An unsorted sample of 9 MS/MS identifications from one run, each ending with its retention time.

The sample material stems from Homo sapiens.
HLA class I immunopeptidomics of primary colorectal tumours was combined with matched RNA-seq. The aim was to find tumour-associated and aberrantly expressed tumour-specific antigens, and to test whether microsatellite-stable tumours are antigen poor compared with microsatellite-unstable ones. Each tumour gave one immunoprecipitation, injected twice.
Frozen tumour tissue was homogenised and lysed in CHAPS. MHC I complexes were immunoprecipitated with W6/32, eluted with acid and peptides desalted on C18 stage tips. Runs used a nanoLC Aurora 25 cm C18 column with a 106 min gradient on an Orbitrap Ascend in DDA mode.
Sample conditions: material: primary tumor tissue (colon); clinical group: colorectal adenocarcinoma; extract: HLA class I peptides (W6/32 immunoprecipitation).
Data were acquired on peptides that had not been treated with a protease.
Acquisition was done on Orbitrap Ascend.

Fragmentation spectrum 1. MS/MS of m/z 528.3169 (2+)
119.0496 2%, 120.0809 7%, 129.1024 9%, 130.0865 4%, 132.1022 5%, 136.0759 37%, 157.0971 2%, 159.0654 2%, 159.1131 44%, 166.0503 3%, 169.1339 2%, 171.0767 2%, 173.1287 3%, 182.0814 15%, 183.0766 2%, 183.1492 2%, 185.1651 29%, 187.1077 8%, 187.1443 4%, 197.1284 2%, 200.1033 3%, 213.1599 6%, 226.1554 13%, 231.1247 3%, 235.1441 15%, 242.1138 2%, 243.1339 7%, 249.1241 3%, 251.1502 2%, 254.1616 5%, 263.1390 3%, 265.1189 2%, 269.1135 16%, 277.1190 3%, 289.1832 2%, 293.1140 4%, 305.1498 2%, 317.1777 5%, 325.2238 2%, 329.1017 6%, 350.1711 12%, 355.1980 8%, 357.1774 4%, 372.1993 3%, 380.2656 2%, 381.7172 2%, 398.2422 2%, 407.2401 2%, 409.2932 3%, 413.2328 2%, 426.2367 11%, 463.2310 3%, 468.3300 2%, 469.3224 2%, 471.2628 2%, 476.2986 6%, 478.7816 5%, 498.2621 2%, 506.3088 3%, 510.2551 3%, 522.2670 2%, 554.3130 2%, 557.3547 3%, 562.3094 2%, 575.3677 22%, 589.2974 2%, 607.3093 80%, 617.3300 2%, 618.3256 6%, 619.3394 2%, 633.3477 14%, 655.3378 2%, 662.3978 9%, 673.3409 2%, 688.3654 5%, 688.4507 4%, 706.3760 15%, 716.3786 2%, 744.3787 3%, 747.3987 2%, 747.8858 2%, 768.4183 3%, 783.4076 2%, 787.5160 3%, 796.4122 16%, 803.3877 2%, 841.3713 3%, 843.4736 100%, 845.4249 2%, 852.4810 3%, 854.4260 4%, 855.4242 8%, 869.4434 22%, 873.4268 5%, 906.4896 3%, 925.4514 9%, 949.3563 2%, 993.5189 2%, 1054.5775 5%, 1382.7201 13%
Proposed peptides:
* VLPKHLVSY (secure)
Identified fragments: 136.0759 = imm. Y, 182.0814 = y1, 185.1651 = a2, 213.1599 = b2, 269.1135 = y2, 350.1711 = y3-H2O, 413.2328 = y7-H2O 2+, 476.2986 = internal-LPKH, 478.7816 = y8 2+, 557.3547 = b5-H2O, 575.3677 = b5, 618.3256 = y5, 662.3978 = internal-PKHLVS, 688.4507 = b6, 787.5160 = b7, 843.4736 = y7
Retention time: 52.6 min

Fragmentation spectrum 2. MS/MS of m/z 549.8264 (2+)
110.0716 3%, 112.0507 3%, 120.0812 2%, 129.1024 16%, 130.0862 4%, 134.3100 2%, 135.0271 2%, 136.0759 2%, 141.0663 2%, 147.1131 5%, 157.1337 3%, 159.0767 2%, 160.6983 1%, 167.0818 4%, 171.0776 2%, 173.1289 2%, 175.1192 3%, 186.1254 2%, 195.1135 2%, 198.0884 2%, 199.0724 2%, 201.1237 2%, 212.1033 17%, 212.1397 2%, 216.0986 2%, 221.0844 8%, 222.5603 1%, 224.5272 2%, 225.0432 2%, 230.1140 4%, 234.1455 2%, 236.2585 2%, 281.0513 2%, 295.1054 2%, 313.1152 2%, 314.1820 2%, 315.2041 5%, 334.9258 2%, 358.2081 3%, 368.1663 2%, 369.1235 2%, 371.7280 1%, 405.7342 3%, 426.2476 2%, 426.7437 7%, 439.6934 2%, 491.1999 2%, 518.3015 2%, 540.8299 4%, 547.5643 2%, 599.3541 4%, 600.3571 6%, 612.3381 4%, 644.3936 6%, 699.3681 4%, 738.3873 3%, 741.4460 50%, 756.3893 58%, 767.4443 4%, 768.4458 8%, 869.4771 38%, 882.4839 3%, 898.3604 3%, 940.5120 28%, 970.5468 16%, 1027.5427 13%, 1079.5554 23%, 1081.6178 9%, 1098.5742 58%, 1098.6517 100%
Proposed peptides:
* KTQPPLMKR (probable)
Identified fragments: 175.1192 = y1, 212.1397 = b2-H2O, 314.1820 = y5-NH3 2+, 358.2081 = b3, 426.7437 = y7-NH3 2+, 540.8299 = precursor-H2O 2+, 644.3936 = y5, 741.4460 = y6, 970.5468 = y8, 1098.6517 = precursor
Probably mixed in: ASALGSSSYKK (2+), giving 147.1131 = y1, 159.0767 = b2, 230.1140 = b3, 612.3381 = y5, 699.3681 = y6, 756.3893 = y7, 869.4771 = y8, 940.5120 = y9, 1027.5427 = y10
Retention time: 18.5 min

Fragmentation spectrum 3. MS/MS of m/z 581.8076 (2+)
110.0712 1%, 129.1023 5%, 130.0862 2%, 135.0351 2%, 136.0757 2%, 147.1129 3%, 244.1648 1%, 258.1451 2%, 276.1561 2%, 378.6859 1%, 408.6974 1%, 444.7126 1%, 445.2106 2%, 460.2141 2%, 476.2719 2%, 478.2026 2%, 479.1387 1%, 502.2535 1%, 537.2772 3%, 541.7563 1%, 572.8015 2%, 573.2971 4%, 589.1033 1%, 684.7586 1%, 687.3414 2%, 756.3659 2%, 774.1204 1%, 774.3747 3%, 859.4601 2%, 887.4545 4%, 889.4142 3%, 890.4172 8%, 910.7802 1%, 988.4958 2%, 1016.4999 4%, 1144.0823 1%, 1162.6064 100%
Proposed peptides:
* RTSDLNSLEK (secure)
Identified fragments: 129.1023 = y1-H2O, 130.0862 = y1-NH3, 147.1129 = y1, 258.1451 = y2-H2O, 276.1561 = y2, 378.6859 = b7-H2O 2+, 460.2141 = b4, 476.2719 = y4, 572.8015 = precursor-H2O 2+, 573.2971 = b5, 687.3414 = b6, 756.3659 = b7-H2O, 774.3747 = b7, 859.4601 = a8, 887.4545 = b8, 988.4958 = y9-H2O, 1016.4999 = b9, 1162.6064 = precursor
Retention time: 30.1 min

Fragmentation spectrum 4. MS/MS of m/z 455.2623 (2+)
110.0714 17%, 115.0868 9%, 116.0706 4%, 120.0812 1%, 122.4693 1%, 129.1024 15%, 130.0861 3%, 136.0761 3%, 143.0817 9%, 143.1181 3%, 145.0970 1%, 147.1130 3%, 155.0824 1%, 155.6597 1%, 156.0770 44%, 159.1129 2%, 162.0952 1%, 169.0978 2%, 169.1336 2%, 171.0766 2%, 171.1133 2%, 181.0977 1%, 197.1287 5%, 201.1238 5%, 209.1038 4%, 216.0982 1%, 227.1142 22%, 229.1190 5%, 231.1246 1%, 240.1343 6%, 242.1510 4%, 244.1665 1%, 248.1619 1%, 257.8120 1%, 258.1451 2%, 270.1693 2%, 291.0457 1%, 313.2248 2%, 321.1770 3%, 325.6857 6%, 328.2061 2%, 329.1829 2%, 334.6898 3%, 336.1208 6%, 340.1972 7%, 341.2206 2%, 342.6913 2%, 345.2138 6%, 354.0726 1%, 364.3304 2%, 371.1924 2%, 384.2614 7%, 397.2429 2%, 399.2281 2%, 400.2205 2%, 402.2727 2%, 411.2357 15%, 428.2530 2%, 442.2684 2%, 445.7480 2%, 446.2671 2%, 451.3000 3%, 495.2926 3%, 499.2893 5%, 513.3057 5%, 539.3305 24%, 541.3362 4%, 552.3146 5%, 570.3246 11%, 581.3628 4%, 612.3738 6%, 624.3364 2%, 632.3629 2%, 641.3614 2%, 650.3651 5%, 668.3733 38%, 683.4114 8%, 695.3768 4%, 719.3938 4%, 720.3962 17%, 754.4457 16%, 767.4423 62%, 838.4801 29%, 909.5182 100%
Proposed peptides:
* AAVEKAIAH (secure)
Identified fragments: 110.0714 = imm. H, 115.0868 = a2, 143.0817 = b2, 143.1181 = internal-AV-CO, 156.0770 = y1, 171.1133 = internal-AV, 201.1238 = internal-VE-CO, 209.1038 = y2-H2O, 227.1142 = y2, 229.1190 = internal-VE, 240.1343 = internal-EK-H2O, 242.1510 = b3, 258.1451 = internal-EK, 270.1693 = y5 2+, 313.2248 = internal-KAI, 325.6857 = y6-H2O 2+, 329.1829 = internal-EKA, 334.6898 = y6 2+, 340.1972 = y3, 371.1924 = b4, 384.2614 = internal-KAIA, 411.2357 = y4, 428.2530 = internal-AVEK, 442.2684 = internal-EKAI, 499.2893 = b5, 539.3305 = y5, 552.3146 = b6-H2O, 570.3246 = b6, 650.3651 = y6-H2O, 668.3733 = y6, 683.4114 = b7, 754.4457 = b8, 767.4423 = y7, 838.4801 = y8, 909.5182 = precursor
Retention time: 18.5 min

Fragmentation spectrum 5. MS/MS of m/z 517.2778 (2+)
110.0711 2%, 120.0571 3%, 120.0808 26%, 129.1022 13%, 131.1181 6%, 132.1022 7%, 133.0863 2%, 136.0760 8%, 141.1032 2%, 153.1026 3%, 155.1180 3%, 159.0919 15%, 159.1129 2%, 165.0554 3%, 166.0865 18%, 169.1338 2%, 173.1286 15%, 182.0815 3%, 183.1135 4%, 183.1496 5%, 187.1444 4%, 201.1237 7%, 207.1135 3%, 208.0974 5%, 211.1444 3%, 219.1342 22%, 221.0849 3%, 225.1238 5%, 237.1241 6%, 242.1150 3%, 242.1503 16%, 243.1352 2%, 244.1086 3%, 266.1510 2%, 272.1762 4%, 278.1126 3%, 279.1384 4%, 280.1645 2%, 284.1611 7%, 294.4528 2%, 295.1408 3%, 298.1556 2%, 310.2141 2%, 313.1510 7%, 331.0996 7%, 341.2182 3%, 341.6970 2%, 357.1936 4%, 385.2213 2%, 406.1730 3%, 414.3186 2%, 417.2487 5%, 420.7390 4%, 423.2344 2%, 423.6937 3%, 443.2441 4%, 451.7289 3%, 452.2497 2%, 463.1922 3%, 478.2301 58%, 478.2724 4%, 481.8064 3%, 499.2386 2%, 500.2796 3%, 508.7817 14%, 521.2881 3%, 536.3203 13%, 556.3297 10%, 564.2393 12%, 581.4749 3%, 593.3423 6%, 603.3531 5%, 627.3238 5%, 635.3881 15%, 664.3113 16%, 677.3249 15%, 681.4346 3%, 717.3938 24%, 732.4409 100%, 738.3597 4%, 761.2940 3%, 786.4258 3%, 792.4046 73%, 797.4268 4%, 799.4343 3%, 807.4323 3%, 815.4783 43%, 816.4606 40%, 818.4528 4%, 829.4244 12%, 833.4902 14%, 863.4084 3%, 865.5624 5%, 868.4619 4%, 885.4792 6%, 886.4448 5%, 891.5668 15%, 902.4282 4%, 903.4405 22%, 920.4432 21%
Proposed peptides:
* IQKWPGSAF (secure)
Identified fragments: 120.0808 = imm. F, 159.0919 = imm. W, 166.0865 = y1, 225.1238 = b2-NH3, 237.1241 = y2, 242.1150 = internal-PGS, 242.1503 = b2, 313.1510 = internal-PGSA, 443.2441 = internal-QKW, 451.7289 = y8-H2O 2+, 478.2301 = y5, 556.3297 = b4, 664.3113 = y6, 792.4046 = y7, 797.4268 = b7, 868.4619 = b8, 903.4405 = y8-NH3
Retention time: 76.6 min

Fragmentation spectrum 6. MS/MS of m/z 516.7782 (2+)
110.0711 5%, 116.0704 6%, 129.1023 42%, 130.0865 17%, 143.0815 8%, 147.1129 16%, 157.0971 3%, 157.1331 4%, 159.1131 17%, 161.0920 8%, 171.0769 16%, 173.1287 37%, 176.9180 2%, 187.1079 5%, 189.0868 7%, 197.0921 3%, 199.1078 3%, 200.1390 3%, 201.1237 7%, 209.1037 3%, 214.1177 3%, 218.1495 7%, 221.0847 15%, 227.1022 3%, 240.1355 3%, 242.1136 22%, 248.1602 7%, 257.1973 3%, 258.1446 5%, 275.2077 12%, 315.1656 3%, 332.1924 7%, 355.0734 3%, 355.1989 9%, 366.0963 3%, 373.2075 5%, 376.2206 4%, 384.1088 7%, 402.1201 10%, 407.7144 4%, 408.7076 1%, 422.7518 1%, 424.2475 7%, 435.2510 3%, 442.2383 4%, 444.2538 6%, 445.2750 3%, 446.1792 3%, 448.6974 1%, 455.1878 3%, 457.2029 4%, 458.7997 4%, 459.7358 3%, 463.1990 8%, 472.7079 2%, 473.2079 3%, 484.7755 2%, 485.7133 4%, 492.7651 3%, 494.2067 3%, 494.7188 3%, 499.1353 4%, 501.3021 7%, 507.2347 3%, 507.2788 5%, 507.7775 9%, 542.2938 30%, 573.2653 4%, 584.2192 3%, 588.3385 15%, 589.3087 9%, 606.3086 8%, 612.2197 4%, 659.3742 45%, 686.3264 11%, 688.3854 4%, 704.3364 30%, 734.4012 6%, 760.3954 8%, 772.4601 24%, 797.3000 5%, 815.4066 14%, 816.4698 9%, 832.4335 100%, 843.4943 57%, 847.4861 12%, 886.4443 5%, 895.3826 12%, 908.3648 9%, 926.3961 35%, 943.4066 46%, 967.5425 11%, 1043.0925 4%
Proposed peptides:
* TVKDFSHAK (secure)
Identified fragments: 110.0711 = imm. H, 129.1023 = y1-H2O, 130.0865 = y1-NH3, 147.1129 = y1, 173.1287 = a2, 200.1390 = y2-H2O, 201.1237 = b2, 218.1495 = y2, 407.7144 = y7-H2O 2+, 442.2383 = y4, 507.7775 = precursor-H2O 2+, 589.3087 = y5, 686.3264 = y6-H2O, 704.3364 = y6, 815.4066 = b7, 832.4335 = y7, 886.4443 = b8
Probably mixed in: STAIASPEKK (2+), giving 189.0868 = b2, 275.2077 = y2, 373.2075 = b4, 501.3021 = y4, 588.3385 = y5, 659.3742 = y6, 772.4601 = y7, 843.4943 = y8
Retention time: 14.5 min

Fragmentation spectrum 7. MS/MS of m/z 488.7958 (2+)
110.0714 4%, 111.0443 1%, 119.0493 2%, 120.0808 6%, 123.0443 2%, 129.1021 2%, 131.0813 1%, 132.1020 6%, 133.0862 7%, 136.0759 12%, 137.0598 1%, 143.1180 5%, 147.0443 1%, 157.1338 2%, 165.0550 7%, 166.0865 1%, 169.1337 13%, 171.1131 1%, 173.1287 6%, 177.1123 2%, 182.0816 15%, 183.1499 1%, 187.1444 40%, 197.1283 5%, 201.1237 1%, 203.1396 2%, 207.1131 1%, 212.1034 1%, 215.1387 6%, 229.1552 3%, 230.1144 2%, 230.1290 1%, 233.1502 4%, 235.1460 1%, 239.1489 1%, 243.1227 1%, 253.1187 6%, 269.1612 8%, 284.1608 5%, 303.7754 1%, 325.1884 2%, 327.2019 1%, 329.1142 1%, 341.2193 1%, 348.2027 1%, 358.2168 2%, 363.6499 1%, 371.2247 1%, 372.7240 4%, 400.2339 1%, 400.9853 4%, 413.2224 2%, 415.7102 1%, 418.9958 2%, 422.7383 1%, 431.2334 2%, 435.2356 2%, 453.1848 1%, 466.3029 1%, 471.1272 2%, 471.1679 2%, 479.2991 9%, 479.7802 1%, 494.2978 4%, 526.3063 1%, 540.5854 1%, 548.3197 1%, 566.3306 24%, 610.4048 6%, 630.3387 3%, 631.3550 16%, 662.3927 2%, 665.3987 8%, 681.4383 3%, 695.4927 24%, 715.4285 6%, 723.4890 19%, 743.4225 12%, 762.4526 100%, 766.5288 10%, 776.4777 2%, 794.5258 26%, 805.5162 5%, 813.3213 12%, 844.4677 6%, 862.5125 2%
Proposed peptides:
* TIPVSPLHL (secure)
Identified fragments: 110.0714 = imm. H, 132.1020 = y1, 187.1444 = a2, 197.1283 = b2-H2O, 215.1387 = b2, 269.1612 = y2, 284.1608 = internal-PVS, 348.2027 = internal-PLH, 372.7240 = y7-H2O 2+, 435.2356 = internal-SPLH, 479.2991 = y4, 494.2978 = internal-PVSPL, 548.3197 = y5-H2O, 566.3306 = y5, 631.3550 = internal-PVSPLH, 665.3987 = y6, 762.4526 = y7
Retention time: 86.7 min

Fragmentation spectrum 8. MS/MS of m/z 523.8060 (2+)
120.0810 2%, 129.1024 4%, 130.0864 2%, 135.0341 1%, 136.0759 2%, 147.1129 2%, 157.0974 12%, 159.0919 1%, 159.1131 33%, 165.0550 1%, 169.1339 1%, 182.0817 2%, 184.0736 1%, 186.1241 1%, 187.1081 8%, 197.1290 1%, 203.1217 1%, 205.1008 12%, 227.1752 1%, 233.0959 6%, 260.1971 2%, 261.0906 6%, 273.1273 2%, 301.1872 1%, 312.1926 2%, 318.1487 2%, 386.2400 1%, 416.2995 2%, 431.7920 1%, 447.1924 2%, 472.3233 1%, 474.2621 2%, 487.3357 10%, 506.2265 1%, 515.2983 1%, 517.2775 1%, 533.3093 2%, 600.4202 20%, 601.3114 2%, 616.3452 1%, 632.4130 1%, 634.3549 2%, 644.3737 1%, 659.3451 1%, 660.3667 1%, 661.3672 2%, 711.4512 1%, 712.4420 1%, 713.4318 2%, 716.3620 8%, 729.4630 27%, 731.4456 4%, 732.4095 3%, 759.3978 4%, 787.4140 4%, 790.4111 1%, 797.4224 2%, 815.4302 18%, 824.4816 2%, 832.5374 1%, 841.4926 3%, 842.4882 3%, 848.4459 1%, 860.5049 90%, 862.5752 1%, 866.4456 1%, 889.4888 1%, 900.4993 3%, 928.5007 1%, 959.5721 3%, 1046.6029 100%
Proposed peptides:
* SVMELARLK (secure)
Identified fragments: 129.1024 = y1-H2O, 130.0864 = y1-NH3, 147.1129 = y1, 159.1131 = a2, 187.1081 = b2, 233.0959 = internal-ME-CO, 260.1971 = y2, 261.0906 = internal-ME, 318.1487 = b3, 416.2995 = y3, 447.1924 = b4, 487.3357 = y4, 600.4202 = y5, 711.4512 = y6-H2O, 712.4420 = y6-NH3, 729.4630 = y6, 787.4140 = b7, 842.4882 = y7-H2O, 860.5049 = y7, 900.4993 = b8, 959.5721 = y8, 1046.6029 = precursor
Retention time: 63.1 min

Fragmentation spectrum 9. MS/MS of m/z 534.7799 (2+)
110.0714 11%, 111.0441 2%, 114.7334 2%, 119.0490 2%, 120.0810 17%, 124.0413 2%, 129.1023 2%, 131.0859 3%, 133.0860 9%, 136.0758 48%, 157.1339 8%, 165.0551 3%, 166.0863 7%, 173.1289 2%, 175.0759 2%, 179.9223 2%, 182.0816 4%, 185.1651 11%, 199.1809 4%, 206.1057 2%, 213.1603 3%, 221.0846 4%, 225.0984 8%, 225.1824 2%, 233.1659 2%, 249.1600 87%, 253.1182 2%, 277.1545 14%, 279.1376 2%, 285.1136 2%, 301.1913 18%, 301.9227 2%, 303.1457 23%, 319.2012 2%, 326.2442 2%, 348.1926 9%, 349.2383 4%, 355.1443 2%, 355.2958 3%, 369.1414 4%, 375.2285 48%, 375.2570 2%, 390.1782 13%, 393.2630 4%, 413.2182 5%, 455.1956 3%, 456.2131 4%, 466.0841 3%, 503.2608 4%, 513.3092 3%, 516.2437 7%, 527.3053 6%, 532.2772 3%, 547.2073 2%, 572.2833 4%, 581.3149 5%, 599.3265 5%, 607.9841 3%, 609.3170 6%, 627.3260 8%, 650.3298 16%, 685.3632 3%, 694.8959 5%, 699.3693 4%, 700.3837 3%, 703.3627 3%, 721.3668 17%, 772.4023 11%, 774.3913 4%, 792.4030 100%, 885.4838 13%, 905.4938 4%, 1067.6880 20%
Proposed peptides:
* YIAAFLSHF (secure)
Identified fragments: 110.0714 = imm. H, 120.0810 = imm. F, 136.0758 = imm. Y, 166.0863 = y1, 225.0984 = internal-SH, 249.1600 = a2, 277.1545 = b2, 303.1457 = y2, 348.1926 = b3, 390.1782 = y3, 503.2608 = y4, 650.3298 = y5, 703.3627 = y6-H2O, 721.3668 = y6, 774.3913 = y7-H2O, 792.4030 = y7, 905.4938 = y8
Probably mixed in: ALLSIFSRY (2+), giving 182.0816 = y1, 572.2833 = y4, 685.3632 = y5, 772.4023 = y6, 885.4838 = y7
Retention time: 112.2 min